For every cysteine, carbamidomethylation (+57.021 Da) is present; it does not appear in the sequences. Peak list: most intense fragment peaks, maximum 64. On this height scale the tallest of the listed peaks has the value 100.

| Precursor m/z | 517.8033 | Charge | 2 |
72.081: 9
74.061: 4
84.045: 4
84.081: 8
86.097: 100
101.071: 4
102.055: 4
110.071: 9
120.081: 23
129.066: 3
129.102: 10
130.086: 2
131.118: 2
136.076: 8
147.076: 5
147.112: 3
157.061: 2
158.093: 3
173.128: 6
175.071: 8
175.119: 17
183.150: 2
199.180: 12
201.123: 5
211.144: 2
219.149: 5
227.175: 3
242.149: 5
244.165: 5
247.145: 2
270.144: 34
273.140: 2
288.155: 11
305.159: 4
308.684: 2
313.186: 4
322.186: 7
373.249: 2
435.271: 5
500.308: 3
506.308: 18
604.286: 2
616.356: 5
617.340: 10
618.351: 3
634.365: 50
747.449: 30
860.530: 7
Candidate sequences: {"SSIIQALFR": "75%", "SSLIQALFR": "20%"}
Leucine and isoleucine cannot be told apart here.
Annotation for the leading candidate: 84.05: immonium Q-NH3; 86.10: immonium L/I; 101.07: immonium Q; 120.08: immonium F; 147.08: a2; 157.06: b2-H2O; 158.09: y1-NH3; 173.13: internal-SI-CO; 175.07: b2; 175.12: y1; 199.18: internal-II-CO; 201.12: internal-SI; 227.18: internal-II; 242.15: internal-IQ; 270.14: b3-H2O; 288.16: b3; 305.16: y2-NH3; 313.19: internal-IQA; 322.19: y2; 435.27: y3; 506.31: y4; 617.34: y5-NH3; 634.37: y5; 747.45: y6; 860.53: y7

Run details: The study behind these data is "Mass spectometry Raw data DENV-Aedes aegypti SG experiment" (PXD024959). The study's record names Aedes aegypti and Dengue virus. Cleavage enzyme: trypsin.